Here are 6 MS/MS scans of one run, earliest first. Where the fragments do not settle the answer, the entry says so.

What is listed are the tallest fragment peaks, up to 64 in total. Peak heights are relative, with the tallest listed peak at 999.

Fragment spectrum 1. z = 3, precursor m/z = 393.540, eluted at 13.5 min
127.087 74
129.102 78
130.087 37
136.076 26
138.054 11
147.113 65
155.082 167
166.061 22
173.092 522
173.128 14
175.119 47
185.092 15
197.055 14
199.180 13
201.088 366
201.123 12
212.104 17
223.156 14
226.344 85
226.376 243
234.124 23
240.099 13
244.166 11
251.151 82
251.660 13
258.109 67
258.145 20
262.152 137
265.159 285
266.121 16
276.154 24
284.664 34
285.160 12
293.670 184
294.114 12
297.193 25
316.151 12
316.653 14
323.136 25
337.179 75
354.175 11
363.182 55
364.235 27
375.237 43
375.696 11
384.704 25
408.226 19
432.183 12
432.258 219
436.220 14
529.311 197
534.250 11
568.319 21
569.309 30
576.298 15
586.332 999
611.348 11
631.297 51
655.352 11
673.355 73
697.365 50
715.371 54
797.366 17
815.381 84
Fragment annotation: y1 +K 147.113, y2 +E 276.154, y5 +PEE 631.297, y5++ 316.151, y7 +PS 815.381, b3 +LLH 364.235, y1-H2O 129.102, y1-NH3 130.087, y2-H2O 258.145, y7-H2O 797.366, a2 199.180
Plausible peptides:
  LLHPSPEEEK (confidence 0.80)
  something else (confidence 0.20)

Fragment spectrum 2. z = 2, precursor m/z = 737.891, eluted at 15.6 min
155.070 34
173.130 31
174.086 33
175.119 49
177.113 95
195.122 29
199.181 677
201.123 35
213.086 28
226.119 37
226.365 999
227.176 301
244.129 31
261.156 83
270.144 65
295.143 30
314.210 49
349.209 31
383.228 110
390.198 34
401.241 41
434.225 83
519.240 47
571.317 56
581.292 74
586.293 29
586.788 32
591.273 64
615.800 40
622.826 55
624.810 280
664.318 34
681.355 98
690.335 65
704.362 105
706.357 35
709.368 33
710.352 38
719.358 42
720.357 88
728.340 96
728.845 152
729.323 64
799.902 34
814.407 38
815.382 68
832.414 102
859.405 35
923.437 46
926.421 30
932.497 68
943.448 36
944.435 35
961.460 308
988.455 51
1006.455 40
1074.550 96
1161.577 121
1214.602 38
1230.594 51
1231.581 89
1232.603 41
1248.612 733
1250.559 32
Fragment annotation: y2 +NK 261.156, y3 +E 390.198, y4 +E 519.240, y5 +K[Carbamidomethyl] 704.362, y6 +Q 832.414, y7 +E 961.460, y8 +I 1074.550, y9 +S 1161.577, y9++ 581.292, y10 +S 1248.612, y10++ 624.810, y11++ +I 681.355, b2 +II 227.176, b3 +S 314.210, b4 +S 401.241, y2-NH3 244.129, y6-H2O 814.407, y6-NH3 815.382, y7-H2O 943.448, y7-NH3 944.435, y10-H2O 1230.594, y10-NH3 1231.581, y10-H2O++ 615.800, b4-H2O 383.228, a2 199.181, internal IS-CO 173.130, internal IS 201.123
Plausible peptides:
  IISSIEQK[Carbamidomethyl]EENK (confidence 0.70)
  something else (confidence 0.30)

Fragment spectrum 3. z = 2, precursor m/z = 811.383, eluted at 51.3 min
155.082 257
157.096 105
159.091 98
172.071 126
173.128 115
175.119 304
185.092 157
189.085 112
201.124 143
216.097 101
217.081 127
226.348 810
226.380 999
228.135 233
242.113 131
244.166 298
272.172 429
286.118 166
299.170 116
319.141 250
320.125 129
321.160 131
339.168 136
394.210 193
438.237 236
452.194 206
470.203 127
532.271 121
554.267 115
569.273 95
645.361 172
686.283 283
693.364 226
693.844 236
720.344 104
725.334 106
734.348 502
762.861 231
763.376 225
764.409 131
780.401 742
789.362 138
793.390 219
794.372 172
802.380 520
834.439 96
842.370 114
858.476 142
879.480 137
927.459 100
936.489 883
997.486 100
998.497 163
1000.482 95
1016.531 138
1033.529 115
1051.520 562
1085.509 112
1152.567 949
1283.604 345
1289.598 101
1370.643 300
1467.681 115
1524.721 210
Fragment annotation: y1 +R 175.119, y6 693.364, y7 +S 780.401, y8 +V 879.480, y9 +G 936.489, y10 +D 1051.520, y11 +T 1152.567, y12 +M 1283.604, y13 +S 1370.643, y14 +P 1467.681, y14++ 734.348, y15 +G 1524.721, y15++ 762.861, b2 +PG 155.082, b4 +PS 339.168, b5 +M 470.203, b7 +TD 686.283, b9 +GV 842.370, y7-NH3 763.376, b4-H2O 321.160, b5-H2O 452.194, p-H2O++ 802.380, internal GV 157.096, internal PS 185.092, internal TD-CO 189.085, internal TD 217.081, internal LN 228.135, internal GPS 242.113
Plausible peptides:
  PGPSMTDGVSSGFLNR (confidence 0.99)
PTMs: none
Order taken from the database: S11-N15

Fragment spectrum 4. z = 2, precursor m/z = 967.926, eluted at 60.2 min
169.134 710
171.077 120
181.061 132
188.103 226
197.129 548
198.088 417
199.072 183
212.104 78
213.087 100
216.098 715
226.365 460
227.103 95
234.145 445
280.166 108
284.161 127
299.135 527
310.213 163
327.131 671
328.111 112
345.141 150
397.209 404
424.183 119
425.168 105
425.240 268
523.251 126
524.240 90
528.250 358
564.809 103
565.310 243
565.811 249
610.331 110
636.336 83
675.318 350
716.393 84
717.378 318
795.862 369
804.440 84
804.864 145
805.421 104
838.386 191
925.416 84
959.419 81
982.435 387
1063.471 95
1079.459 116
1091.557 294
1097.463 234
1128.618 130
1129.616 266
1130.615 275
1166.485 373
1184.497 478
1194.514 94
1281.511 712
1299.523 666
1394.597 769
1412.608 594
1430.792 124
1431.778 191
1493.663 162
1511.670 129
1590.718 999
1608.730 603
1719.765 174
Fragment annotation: y2 +SK 234.145, y3 +Y 397.209, y4 +M 528.250, y5 +F 675.318, y7 +SY 925.416, y8 +G 982.435, y10 +S[Dehydrated]D 1166.485, y11 +D 1281.511, y12 +L 1394.597, y13 +V 1493.663, y14 +P 1590.718, y14++ 795.862, y15 +E 1719.765, b2 +NT 216.098, b3 +E 345.141, b2-H2O 198.088, b2-NH3 199.072, b3-H2O 327.131, b3-NH3 328.111, b4-H2O 424.183, b4-NH3 425.168, b5-H2O 523.251, b5-NH3 524.240, b6-H2O 636.336, b11-H2O 1079.459, a2 188.103, p-NH3++ 959.419, internal PV-CO 169.134, internal PV 197.129, internal EP 227.103, internal PVL 310.213, internal PVLD 425.240
Plausible peptides:
  NTEPVLDS[Dehydrated]DGSYFMYSK (confidence 0.40)
  NTEPVLD[Dehydrated]SDGSYFMYSK (confidence 0.35)
  something else (confidence 0.25)
The site of the modification is ambiguous.

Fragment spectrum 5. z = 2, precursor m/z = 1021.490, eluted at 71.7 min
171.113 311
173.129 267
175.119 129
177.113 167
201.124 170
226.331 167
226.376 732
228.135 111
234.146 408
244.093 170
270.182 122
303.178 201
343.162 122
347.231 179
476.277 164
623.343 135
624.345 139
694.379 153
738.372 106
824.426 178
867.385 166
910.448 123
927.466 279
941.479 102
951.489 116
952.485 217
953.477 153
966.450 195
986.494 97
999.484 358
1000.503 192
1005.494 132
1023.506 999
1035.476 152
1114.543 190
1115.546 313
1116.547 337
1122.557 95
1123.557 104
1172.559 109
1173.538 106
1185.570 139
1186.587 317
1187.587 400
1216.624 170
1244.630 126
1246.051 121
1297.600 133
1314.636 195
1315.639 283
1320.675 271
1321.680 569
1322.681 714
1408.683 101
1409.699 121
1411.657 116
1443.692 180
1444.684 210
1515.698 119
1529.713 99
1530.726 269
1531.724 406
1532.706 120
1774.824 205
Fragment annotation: y2 +SK 234.146, y3 +I 347.231, y4 +E 476.277, y5 +F 623.343, y6 +A 694.379, y8 +QE 951.489, y9 +Y 1114.543, y10 +A 1185.570, y11 +Q[Deamidated] 1314.636, y13 +SQ 1529.713, b2 +GI 171.113, b3 +V 270.182, y11-NH3 1297.600, y11 isotope 1315.639
Plausible peptides:
  GIVDQSQQ[Deamidated]AYQEAFEISK (confidence 0.65)
  GIVDQSQQAYQ[Deamidated]EAFEISK (confidence 0.25)
  something else (confidence 0.10)
The site of the modification is ambiguous.

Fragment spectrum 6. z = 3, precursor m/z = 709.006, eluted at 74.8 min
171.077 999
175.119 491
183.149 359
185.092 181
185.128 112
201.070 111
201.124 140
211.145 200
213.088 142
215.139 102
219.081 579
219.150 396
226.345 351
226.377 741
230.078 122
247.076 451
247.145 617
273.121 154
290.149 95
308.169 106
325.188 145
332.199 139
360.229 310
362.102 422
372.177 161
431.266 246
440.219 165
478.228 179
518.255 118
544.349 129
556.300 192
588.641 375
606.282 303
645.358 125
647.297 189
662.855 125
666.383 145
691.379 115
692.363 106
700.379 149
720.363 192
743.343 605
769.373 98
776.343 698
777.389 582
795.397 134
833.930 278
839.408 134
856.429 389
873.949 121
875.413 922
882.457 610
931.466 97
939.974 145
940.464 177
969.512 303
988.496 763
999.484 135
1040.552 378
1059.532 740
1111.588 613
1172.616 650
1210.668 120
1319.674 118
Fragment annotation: y1 +R 175.119, y2 +D 290.149, y4 +ST 478.228, y5 +Q 606.282, y6 +H 743.343, y6++ 372.177, y7 +L 856.429, y8 +L 969.512, y9 +A 1040.552, y10 +A 1111.588, y10++ 556.300, y11 +V 1210.668, y12++ +N 662.855, y13++ +D 720.363, y14++ +N 777.389, y15++ +L 833.930, y16++ +P 882.457, y16+++ 588.641, y17++ +D 939.974, b2 +N[Deamidated]M 247.076, b3 +D 362.102, y2-NH3 273.121, y7-NH3 839.408, y16-NH3++ 873.949, y17-NH3++ 931.466, a2 219.081, internal PL-CO 183.149, internal DP-CO 185.092, internal AL 185.128, internal PL 211.145, internal DP 213.088, internal ND 230.078, internal PLN 325.188
Plausible peptides:
  N[Deamidated]MDPLNDNVAALLHQSTDR (confidence 0.95)
PTMs: deamidation on N1
Order taken from the database: N1-M2, S16-T17

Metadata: The sample was prepared from Homo sapiens. Conditions of this sample: strain: MCF7; material: cells; extract: pan-14-3-3 immunoprecipitation. Enzyme used for proteolysis: trypsin. Run on Orbitrap Exploris 480, fragmented with HCD.